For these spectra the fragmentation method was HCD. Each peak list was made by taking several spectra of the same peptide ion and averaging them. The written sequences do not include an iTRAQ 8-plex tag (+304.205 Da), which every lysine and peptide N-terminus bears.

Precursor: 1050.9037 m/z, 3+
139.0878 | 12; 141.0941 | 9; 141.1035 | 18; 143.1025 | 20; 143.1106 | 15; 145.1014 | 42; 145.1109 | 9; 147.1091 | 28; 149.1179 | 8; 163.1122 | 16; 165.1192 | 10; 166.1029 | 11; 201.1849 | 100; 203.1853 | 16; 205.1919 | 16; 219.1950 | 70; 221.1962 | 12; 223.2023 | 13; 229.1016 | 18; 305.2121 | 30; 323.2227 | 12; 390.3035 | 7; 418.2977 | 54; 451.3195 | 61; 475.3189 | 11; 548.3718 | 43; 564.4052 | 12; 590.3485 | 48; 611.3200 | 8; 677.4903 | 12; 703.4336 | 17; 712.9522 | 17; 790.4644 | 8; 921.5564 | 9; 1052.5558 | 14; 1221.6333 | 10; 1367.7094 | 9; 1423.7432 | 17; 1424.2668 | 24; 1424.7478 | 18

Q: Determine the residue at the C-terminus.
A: The residue is lysine (K).

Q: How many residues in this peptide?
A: The peptide has 21 residues.

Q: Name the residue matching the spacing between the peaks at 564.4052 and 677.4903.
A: Gap of 113.0851 observed, consistent with residue mass 113.0841 for leucine or isoleucine (L/I).

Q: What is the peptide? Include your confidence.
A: IGDISTSNEMSTADAKEDLIK
Reliability: 99%
Could also be: n/a

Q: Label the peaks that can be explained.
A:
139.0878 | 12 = ?; 141.0941 | 9 = ?; 141.1035 | 18 = ?; 143.1025 | 20 = ?; 143.1106 | 15 = ?; 145.1014 | 42 = ?; 145.1109 | 9 = ?; 147.1091 | 28 = ?; 149.1179 | 8 = ?; 163.1122 | 16 = ?; 165.1192 | 10 = ?; 166.1029 | 11 = ?; 201.1849 | 100 = ?; 203.1853 | 16 = ?; 205.1919 | 16 = ?; 219.1950 | 70 = ?; 221.1962 | 12 = ?; 223.2023 | 13 = ?; 229.1016 | 18 = ?; 305.2121 | 30 = tag ion; 323.2227 | 12 = ?; 390.3035 | 7 = a1; 418.2977 | 54 = b1; 451.3195 | 61 = y1; 475.3189 | 11 = b2; 548.3718 | 43 = ?; 564.4052 | 12 = y2; 590.3485 | 48 = b3; 611.3200 | 8 = ?; 677.4903 | 12 = y3; 703.4336 | 17 = b4; 712.9522 | 17 = y7(2+); 790.4644 | 8 = b5; 921.5564 | 9 = y5; 1052.5558 | 14 = ?; 1221.6333 | 10 = b9; 1367.7094 | 9 = ?; 1423.7432 | 17 = ?; 1424.2668 | 24 = ?; 1424.7478 | 18 = ?